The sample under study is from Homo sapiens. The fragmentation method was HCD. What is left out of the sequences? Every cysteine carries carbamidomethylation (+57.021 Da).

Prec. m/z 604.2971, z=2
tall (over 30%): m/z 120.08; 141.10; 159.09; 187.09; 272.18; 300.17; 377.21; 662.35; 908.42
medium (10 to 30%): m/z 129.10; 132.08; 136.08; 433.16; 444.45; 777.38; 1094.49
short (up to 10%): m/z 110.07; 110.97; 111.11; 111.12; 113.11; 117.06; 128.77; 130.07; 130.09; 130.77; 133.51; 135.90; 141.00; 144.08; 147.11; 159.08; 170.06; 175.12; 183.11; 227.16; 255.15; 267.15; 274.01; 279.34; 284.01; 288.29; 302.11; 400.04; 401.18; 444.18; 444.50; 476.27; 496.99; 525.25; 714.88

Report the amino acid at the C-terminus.
Lysine, symbol K.

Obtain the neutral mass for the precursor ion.
It comes to 1206.580 Da, via (m/z − 1.00728) × 2.

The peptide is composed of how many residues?
9 residues.

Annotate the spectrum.
  147.11 y1
  377.21 y3
  476.27 y4
  662.35 y5
  777.38 y6
  908.42 y7
  300.17 b2
  129.10 y1-H2O
  130.09 y1-NH3
  272.18 a2
  302.11 int. DW
  401.18 int. DWV
  433.16 int. WMD
  159.09 immonium W

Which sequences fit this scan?
1) LWMDWVTEK | 99%